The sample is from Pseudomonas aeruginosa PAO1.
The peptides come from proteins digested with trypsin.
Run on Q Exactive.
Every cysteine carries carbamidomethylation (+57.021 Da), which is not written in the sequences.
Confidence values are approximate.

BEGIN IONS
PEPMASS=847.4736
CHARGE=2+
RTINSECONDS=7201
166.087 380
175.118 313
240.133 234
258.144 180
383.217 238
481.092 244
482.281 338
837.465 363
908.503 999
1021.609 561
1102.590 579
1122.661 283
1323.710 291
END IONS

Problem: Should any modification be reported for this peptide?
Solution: Negative.

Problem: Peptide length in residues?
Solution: Peptide length = 16 residues.

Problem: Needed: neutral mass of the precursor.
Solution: M = (m/z − 1.00728) × 2 = 1692.933 Da.

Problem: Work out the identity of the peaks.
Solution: 175.118 y1, 240.133 b3-H2O, 258.144 b3, 383.217 y3, 482.281 y4, 837.465 y7, 908.503 y8, 1323.710 y12

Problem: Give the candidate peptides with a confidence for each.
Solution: ISGLNSTLAQNIVAHR
Probability: 99%